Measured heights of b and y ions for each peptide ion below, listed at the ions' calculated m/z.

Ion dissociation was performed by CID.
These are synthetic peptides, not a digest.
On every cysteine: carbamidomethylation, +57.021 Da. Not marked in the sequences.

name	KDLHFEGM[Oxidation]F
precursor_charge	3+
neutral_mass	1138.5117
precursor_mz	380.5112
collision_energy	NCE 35
|ProductMz|RelativeIntensity|Annotation|
|:---|:---|:---|
|166.086|158|y1|
|179.110|1|b3²⁺|
|244.129|6|b2|
|247.640|5|b4²⁺|
|313.122|4|y2|
|321.174|2|b5²⁺|
|357.213|5|b3|
|370.143|4|y3|
|385.695|1|b6²⁺|
|392.160|1|y6²⁺|
|414.206|58|b7²⁺|
|448.702|5|y7²⁺|
|487.724|999|b8²⁺|
|494.272|4|b4|
|499.186|1|y4|
|506.216|16|y8²⁺|
|641.341|1|b5|
|646.254|1|y5|
|770.383|1|b6|
|783.313|1|y6|
|827.405|2|b7|
$$$$

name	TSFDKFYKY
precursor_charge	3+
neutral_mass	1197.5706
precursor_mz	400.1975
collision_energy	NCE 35
|ProductMz|RelativeIntensity|Annotation|
|:---|:---|:---|
|182.081|66|y1|
|189.087|153|b2|
|237.123|5|y3²⁺|
|290.142|3|b5²⁺|
|310.176|71|y2|
|310.658|71|y4²⁺|
|336.155|4|b3|
|363.676|17|b6²⁺|
|374.705|63|y5²⁺|
|432.219|70|y6²⁺|
|451.182|16|b4|
|473.239|41|y3|
|505.753|999|y7²⁺|
|509.256|56|b8²⁺|
|549.269|344|y8²⁺|
|579.277|11|b5|
|620.308|26|y4|
|726.346|1|b6|
|748.403|4|y5|
|863.430|2|y6|
|889.409|4|b7|
$$$$

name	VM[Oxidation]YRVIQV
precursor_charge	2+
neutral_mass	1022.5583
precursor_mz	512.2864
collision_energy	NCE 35
|ProductMz|RelativeIntensity|Annotation|
|:---|:---|:---|
|246.145|66|y2|
|247.111|36|b2|
|333.176|2|b5²⁺|
|359.229|19|y3|
|389.718|40|b6²⁺|
|410.174|10|b3|
|453.747|999|b7²⁺|
|458.297|9|y4|
|462.752|25|y7²⁺|
|566.276|16|b4|
|614.398|10|y5|
|665.344|49|b5|
|777.462|107|y6|
|778.428|302|b6|
|906.487|44|b7|
|924.497|6|y7|
$$$$

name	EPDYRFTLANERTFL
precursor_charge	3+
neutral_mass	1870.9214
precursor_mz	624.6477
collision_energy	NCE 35
|ProductMz|RelativeIntensity|Annotation|
|:---|:---|:---|
|227.103|7|b2|
|279.170|106|y2|
|331.151|2|b5²⁺|
|333.184|5|y5²⁺|
|342.130|7|b3|
|380.218|47|y3|
|390.206|156|y6²⁺|
|425.725|276|y7²⁺|
|455.209|6|b7²⁺|
|482.267|133|y8²⁺|
|505.193|4|b4|
|532.790|42|y9²⁺|
|536.319|184|y4|
|547.269|45|b9²⁺|
|604.291|51|b10²⁺|
|606.325|233|y10²⁺|
|665.362|229|y5|
|668.812|4|b11²⁺|
|684.375|83|y11²⁺|
|746.863|22|b12²⁺|
|765.907|36|y12²⁺|
|779.405|999|y6|
|797.386|10|b13²⁺|
|808.362|3|b6|
|823.420|71|y13²⁺|
|850.442|387|y7|
|870.921|74|b14²⁺|
|909.410|4|b7|
|963.526|134|y8|
|1022.494|2|b8|
|1064.573|21|y9|
|1093.531|4|b9|
$$$$

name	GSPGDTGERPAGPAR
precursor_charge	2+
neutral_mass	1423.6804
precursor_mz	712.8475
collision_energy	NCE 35
|ProductMz|RelativeIntensity|Annotation|
|:---|:---|:---|
|246.156|2|y2|
|343.209|15|y3|
|362.714|49|y7²⁺|
|400.230|12|y4|
|414.162|7|b5|
|427.236|6|y8²⁺|
|429.191|1|b9²⁺|
|455.746|13|y9²⁺|
|471.267|10|y5|
|477.717|1|b10²⁺|
|506.270|999|y10²⁺|
|513.236|1|b11²⁺|
|515.210|1|b6|
|568.320|239|y6|
|590.273|6|b13²⁺|
|592.294|6|y12²⁺|
|625.792|20|b14²⁺|
|640.821|155|y13²⁺|
|684.337|16|y14²⁺|
|701.274|37|b8|
|724.421|33|y7|
|857.375|72|b9|
|910.485|9|y9|
|954.428|4|b10|
|1011.533|2|y10|
|1025.465|10|b11|
|1082.486|15|b12|
|1179.539|1|b13|
|1183.581|3|y12|
|1250.576|32|b14|
|1280.634|2|y13|
$$$$

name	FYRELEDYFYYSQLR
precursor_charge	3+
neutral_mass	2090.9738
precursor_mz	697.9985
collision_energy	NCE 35
|ProductMz|RelativeIntensity|Annotation|
|:---|:---|:---|
|234.124|5|b3²⁺|
|252.150|3|y4²⁺|
|288.203|127|y2|
|311.139|48|b2|
|333.682|49|y5²⁺|
|355.187|37|b5²⁺|
|415.214|166|y6²⁺|
|416.262|155|y3|
|467.240|68|b3|
|477.222|39|b7²⁺|
|488.748|163|y7²⁺|
|503.294|562|y4|
|558.753|192|b8²⁺|
|570.280|71|y8²⁺|
|632.288|786|b9²⁺|
|666.357|999|y5|
|692.314|52|y10²⁺|
|709.367|44|b5|
|713.819|484|b10²⁺|
|795.351|414|b11²⁺|
|813.378|26|y12²⁺|
|829.420|676|y6|
|838.409|219|b6|
|838.867|219|b12²⁺|
|891.428|59|y13²⁺|
|902.896|336|b13²⁺|
|953.436|81|b7|
|959.438|219|b14²⁺|
|972.960|22|y14²⁺|
|976.489|176|y7|
|1116.500|191|b8|
|1139.552|14|y8|
|1254.579|3|y9|
|1263.568|147|b9|
|1383.622|2|y10|
|1426.631|52|b10|
|1589.695|2|b11|
|1676.727|1|b12|
$$$$

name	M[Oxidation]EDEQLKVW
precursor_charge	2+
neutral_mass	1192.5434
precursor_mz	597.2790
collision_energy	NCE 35
|ProductMz|RelativeIntensity|Annotation|
|:---|:---|:---|
|205.097|334|y1|
|273.176|5|y4²⁺|
|277.085|55|b2|
|304.166|307|y2|
|337.205|6|y5²⁺|
|392.112|51|b3|
|432.261|341|y3|
|445.700|105|b7²⁺|
|459.240|11|y7²⁺|
|495.234|389|b8²⁺|
|521.155|77|b4|
|545.345|141|y4|
|649.213|92|b5|
|673.403|52|y5|
|762.297|412|b6|
|802.446|65|y6|
|890.392|422|b7|
|917.473|140|y7|
|989.461|999|b8|
|1046.515|17|y8|
$$$$

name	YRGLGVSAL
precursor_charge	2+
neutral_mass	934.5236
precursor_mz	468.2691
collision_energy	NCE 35
|ProductMz|RelativeIntensity|Annotation|
|:---|:---|:---|
|132.102|11|y1|
|203.139|191|y2|
|290.171|325|y3|
|320.172|69|b2|
|323.687|5|b6²⁺|
|367.203|38|b7²⁺|
|377.193|7|b3|
|389.239|906|y4|
|402.722|951|b8²⁺|
|446.261|93|y5|
|490.277|128|b4|
|547.299|43|b5|
|559.345|6|y6|
|616.366|73|y7|
|646.367|999|b6|
|733.399|361|b7|
|772.468|8|y8|
|804.436|706|b8|
$$$$

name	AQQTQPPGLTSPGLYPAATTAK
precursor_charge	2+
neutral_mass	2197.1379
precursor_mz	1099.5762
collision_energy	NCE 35
|ProductMz|RelativeIntensity|Annotation|
|:---|:---|:---|
|429.209|20|b4|
|545.301|11|y11²⁺|
|557.268|104|b5|
|562.320|16|y6|
|654.321|18|b6|
|659.372|98|y7|
|724.393|14|y15²⁺|
|821.446|339|y17²⁺|
|822.436|114|y8|
|885.475|37|y18²⁺|
|921.479|91|b9|
|935.520|30|y9|
|992.541|40|y10|
|1000.028|93|y20²⁺|
|1022.527|60|b10|
|1064.058|75|y21²⁺|
|1089.594|12|y11|
|1109.559|19|b11|
|1176.626|60|y12|
|1263.633|27|b13|
|1277.674|79|y13|
|1376.717|76|b14|
|1390.758|16|y14|
|1539.780|104|b15|
|1544.832|85|y16|
|1641.885|999|y17|
|1769.943|12|y18|
|1870.991|8|y19|
|1981.003|6|b20|
$$$$

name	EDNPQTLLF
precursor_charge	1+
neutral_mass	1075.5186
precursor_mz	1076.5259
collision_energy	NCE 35
|ProductMz|RelativeIntensity|Annotation|
|:---|:---|:---|
|359.120|4|b3|
|392.254|5|y3|
|456.173|10|b4|
|584.231|13|b5|
|621.361|5|y5|
|685.279|50|b6|
|718.413|105|y6|
|798.363|619|b7|
|832.456|20|y7|
|911.447|999|b8|
$$$$

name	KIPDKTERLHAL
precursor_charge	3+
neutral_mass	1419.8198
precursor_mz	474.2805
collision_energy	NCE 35
|ProductMz|RelativeIntensity|Annotation|
|:---|:---|:---|
|132.102|1|y1|
|170.123|1|b3²⁺|
|203.139|17|y2|
|227.145|2|y4²⁺|
|242.186|43|b2|
|291.684|1|b5²⁺|
|305.195|7|y5²⁺|
|339.239|1|b3|
|340.198|14|y3|
|342.208|5|b6²⁺|
|406.729|13|b7²⁺|
|420.240|19|y7²⁺|
|453.282|37|y4|
|454.266|66|b4|
|484.288|98|y8²⁺|
|484.780|81|b8²⁺|
|541.801|15|y9²⁺|
|582.361|32|b5|
|590.328|999|y10²⁺|
|609.851|53|b10²⁺|
|645.370|140|b11²⁺|
|646.870|294|y11²⁺|
|683.409|2|b6|
|738.426|9|y6|
|812.451|2|b7|
|839.473|18|y7|
|967.568|3|y8|
|968.552|2|b8|
|1082.595|1|y9|
$$$$

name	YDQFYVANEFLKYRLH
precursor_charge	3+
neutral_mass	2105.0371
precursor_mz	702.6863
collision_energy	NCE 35
|ProductMz|RelativeIntensity|Annotation|
|:---|:---|:---|
|213.135|1|y3²⁺|
|269.161|3|y2|
|279.098|48|b2|
|358.714|6|y5²⁺|
|407.156|98|b3|
|415.256|9|y6²⁺|
|425.262|8|y3|
|488.790|16|y7²⁺|
|553.311|18|y8²⁺|
|554.225|103|b4|
|588.325|22|y4|
|610.333|172|y9²⁺|
|645.851|272|y10²⁺|
|695.385|191|y11²⁺|
|716.420|10|y5|
|717.288|39|b5|
|759.867|4|b12²⁺|
|776.917|999|y12²⁺|
|816.356|55|b6|
|829.504|13|y6|
|841.398|11|b13²⁺|
|850.451|777|y13²⁺|
|887.393|15|b7|
|914.481|369|y14²⁺|
|919.449|28|b14²⁺|
|971.994|152|y15²⁺|
|975.991|33|b15²⁺|
|976.573|69|y7|
|1001.436|4|b8|
|1105.615|2|y8|
|1130.479|4|b9|
|1219.658|1|y9|
|1277.547|2|b10|
|1290.695|1|y10|
|1389.764|1|y11|
|1390.631|3|b11|
|1518.726|1|b12|
|1552.827|1|y12|
$$$$

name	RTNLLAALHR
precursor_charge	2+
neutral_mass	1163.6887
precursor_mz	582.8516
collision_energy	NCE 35
|ProductMz|RelativeIntensity|Annotation|
|:---|:---|:---|
|175.119|222|y1|
|258.156|49|b2|
|284.172|11|y5²⁺|
|299.687|8|b5²⁺|
|312.178|64|y2|
|335.206|12|b6²⁺|
|370.724|29|b7²⁺|
|372.199|39|b3|
|397.256|22|y7²⁺|
|425.262|48|y3|
|427.266|63|b8²⁺|
|454.277|66|y8²⁺|
|485.283|55|b4|
|495.796|118|b9²⁺|
|496.299|211|y4|
|504.801|135|y9²⁺|
|567.336|237|y5|
|598.367|50|b5|
|669.404|84|b6|
|680.420|146|y6|
|740.441|171|b7|
|793.504|96|y7|
|853.525|537|b8|
|907.547|94|y8|
|990.584|999|b9|
|1008.595|314|y9|
$$$$

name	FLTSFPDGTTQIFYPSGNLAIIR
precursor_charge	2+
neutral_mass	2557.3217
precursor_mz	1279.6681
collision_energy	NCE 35
|ProductMz|RelativeIntensity|Annotation|
|:---|:---|:---|
|362.207|1|b3|
|401.287|14|y3|
|449.239|1|b4|
|472.324|21|y4|
|585.408|11|y5|
|596.308|22|b5|
|693.361|2|b6|
|699.451|11|y6|
|746.420|1|y13²⁺|
|756.473|22|y7|
|808.388|15|b7|
|843.505|26|y8|
|847.467|4|y15²⁺|
|865.409|3|b8|
|933.491|2|y17²⁺|
|940.557|999|y9|
|966.457|17|b9|
|982.018|271|y18²⁺|
|1055.552|98|y19²⁺|
|1067.504|10|b10|
|1099.068|15|y20²⁺|
|1103.621|442|y10|
|1149.592|71|y21²⁺|
|1195.563|33|b11|
|1250.689|370|y11|
|1308.647|34|b12|
|1363.773|125|y12|
|1455.715|53|b13|
|1491.832|38|y13|
|1592.880|65|y14|
|1618.779|114|b14|
|1693.927|20|y15|
|1715.832|5|b15|
|1750.949|61|y16|
|1802.864|6|b16|
|1859.885|3|b17|
|1865.976|8|y17|
|1963.028|175|y18|
|1973.928|4|b18|
$$$$